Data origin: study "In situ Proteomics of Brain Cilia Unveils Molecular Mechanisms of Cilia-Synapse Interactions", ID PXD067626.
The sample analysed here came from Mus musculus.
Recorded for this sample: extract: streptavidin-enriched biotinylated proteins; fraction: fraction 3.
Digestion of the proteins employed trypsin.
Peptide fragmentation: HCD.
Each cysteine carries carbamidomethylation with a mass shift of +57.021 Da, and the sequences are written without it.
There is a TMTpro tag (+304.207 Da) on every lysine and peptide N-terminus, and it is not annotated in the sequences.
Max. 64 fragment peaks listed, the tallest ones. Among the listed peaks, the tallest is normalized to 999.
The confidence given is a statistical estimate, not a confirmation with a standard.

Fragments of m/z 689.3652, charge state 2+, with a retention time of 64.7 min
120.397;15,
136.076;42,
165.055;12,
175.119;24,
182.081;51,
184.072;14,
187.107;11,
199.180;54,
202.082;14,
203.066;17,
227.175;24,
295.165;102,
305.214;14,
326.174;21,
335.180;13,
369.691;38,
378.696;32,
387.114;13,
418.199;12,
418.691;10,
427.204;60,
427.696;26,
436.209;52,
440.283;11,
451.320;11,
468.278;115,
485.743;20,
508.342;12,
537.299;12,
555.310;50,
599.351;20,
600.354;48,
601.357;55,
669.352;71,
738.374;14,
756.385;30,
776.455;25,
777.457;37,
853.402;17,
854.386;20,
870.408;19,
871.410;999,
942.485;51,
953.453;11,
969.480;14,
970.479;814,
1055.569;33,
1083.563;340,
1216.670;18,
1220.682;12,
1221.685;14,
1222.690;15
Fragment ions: y1 182.081; y2 295.165; b1 468.278; b2 555.310; b3 669.352; b4 756.385; b5 871.410; b6 970.479; b7 1083.563; b2-H2O 537.299; b4-H2O 738.374; b5-H2O 853.402; b5-NH3 854.386; b6-NH3 953.453; a1 440.283; a6 942.485; a7 1055.569; internal SN-H2O 184.072; internal II-CO 199.180; internal SN 202.082; internal SD 203.066; internal II 227.175; Imm-Y 136.076; tag ion 305.214
Best hit: YSNSDVIIY
Confidence in the match: very high
Also possible: -
PTMs: only the fixed ones; Mass error: +0.7 ppm; Matched intensity: 82%; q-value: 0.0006; From protein: V-type proton ATPase catalytic subunit A (Atp6v1a, P50516); Measured neutral mass: 1376.716 Da; Peptide ends: one end was not made by the enzyme; Residues whose order the peaks leave open: none